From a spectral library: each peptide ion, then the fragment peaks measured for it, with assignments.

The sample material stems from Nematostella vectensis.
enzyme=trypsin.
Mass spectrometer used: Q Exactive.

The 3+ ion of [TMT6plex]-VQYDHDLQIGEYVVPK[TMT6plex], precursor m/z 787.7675
BEGIN PEAKS
	110.07[14] (imm. H)
	136.08[20] (imm. Y)
	140.05[4]
	230.17[18] (whole tag)
	253.09[5] (internal-DH)
	320.12[4]
	350.13[6] (internal-GEY)
	376.27[23] (y1)
	457.30[4] (b2)
	473.33[100] (y2)
	489.27[4]
	539.34[10]
	572.39[17] (y3)
	610.37[10]
	671.46[6] (y4)
	681.41[6]
	735.38[17] (b4)
	782.46[7]
	834.53[5] (y5)
	844.45[7] (a5)
	872.44[13] (b5)
	883.37[5]
	915.48[6]
	969.46[6] (b6-H2O)
	987.47[94] (b6)
	1020.59[6] (y7)
	1023.43[4]
	1041.44[5]
	1072.56[7] (a7)
	1100.55[31] (b7)
	1110.46[8]
	1117.58[15]
	1128.47[6]
	1200.62[8] (a8)
	1210.60[4] (b8-H2O)
	1228.61[40] (b8)
	1341.69[7] (b9)
	1398.72[5] (b10)
	1527.76[8] (b11)
	1574.87[5]
END PEAKS
Est. probability: 0.99